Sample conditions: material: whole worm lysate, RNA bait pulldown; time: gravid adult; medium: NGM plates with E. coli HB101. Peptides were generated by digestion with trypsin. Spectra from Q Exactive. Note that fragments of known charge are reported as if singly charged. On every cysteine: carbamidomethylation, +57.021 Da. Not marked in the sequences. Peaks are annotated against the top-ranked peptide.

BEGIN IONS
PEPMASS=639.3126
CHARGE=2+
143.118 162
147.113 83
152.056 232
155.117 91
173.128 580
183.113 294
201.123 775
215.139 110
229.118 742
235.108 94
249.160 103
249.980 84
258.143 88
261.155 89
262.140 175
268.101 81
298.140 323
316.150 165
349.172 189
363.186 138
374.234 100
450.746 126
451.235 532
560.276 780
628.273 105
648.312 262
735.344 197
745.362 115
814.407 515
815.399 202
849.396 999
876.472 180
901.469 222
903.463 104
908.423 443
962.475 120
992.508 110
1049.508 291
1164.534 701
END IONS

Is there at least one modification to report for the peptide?
The answer is no.

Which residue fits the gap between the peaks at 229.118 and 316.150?
The match is serine (S): gap 87.032, residue mass 87.032.

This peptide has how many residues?
It has 12 residues.

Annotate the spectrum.
- y1, 147.113
- y2, 262.140
- y3, 349.172
- y6, 648.312
- y7, 735.344
- y8, 849.396
- y9, 962.475
- y10, 1049.508
- y11, 1164.534
- b2, 229.118
- b3, 316.150
- b3-H2O, 298.140
- a2, 201.123
- int SGL, 258.143

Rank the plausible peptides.
IDSINSGLESDK (confidence 99%)

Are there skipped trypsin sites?
No missed sites.

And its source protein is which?
Defective in cullin neddylation protein 1 (dcn-1, Q9U3C8), residues 144 to 155.

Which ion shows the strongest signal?
Ion: y8. m/z: 849.396. Corresponds to the last 8 residues (NSGLESDK), charge 1+.

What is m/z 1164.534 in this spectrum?
m/z 1164.534 represents y11, namely the last 11 residues (DSINSGLESDK), charge 1+.